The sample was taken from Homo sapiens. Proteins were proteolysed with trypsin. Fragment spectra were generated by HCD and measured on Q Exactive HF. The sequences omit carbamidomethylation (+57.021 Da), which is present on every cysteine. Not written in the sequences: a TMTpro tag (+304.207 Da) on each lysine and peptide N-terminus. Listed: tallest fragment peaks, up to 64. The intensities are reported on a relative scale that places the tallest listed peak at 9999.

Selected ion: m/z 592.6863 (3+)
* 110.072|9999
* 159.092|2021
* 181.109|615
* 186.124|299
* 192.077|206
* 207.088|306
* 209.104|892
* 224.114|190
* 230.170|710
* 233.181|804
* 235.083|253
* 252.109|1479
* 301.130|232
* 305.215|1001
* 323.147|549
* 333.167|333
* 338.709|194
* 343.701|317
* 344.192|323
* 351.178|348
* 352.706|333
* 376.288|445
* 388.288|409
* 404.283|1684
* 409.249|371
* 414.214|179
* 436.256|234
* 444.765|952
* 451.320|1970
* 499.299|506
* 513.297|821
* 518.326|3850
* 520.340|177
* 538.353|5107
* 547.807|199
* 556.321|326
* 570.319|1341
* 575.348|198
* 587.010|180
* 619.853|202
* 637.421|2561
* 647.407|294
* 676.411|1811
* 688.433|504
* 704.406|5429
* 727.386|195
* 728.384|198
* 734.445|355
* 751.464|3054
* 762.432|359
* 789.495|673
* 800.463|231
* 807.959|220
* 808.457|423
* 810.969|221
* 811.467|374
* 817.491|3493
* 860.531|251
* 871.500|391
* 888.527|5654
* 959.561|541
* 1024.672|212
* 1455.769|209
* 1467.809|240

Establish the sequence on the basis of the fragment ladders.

In neutral form, the 3+ precursor at m/z 592.6863 has a mass of 1775.037 Da.

Reading from the C-terminal end, the y series starts at water plus a proton (19.018):
y1 451.320: +432.302 = K(+304.21)
y2 538.353: +87.033 = S
y3 637.421: +99.068 = V
y4 751.464: +114.043 = N
y6 959.561: +208.097 = a gap, perhaps A + H
Beyond the last y ion, up to the whole peptide (MH+): 816.48 = unidentified residues

The b ions, taken from the N-terminus, build up from a proton (1.007):
b1 404.283: +403.276 = V with the terminal +304.21
b2 518.326: +114.043 = N
b3 704.406: +186.080 = W
b4 817.491: +113.085 = L/I
b5 888.527: +71.036 = A

Between the cleavages of b 888.527 and y 751.464, by the precursor mass: 137.06 = H

matched_peptide = VNWLAHNVSK; calculated_mass = 1775.034 Da. The ladders do not distinguish L from I.

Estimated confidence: almost certain, 99%
What each peak is: 110.072 is H immonium, 159.092 is W immonium, 181.109 is int. AH-CO, 209.104 is int. AH, 224.114 is int. HN-CO, 252.109 is int. HN, 301.130 is int. NW, 305.215 is cleaved tag, 323.147 is int. AHN, 351.178 is int. HNV, 376.288 is a1, 404.283 is b1, 414.214 is int. NWL, 436.256 is y5-NH3^2, 444.765 is y5^2, 451.320 is y1, 513.297 is b6^2, 518.326 is b2, 520.340 is y2-H2O, 538.353 is y2, 570.319 is b7^2, 587.010 is p-NH3^3, 619.853 is b8^2, 637.421 is y3, 676.411 is a3, 704.406 is b3, 734.445 is y4-NH3, 751.464 is y4, 789.495 is a4, 800.463 is b4-NH3, 817.491 is b4, 860.531 is a5, 871.500 is b5-NH3, 888.527 is b5, 959.561 is y6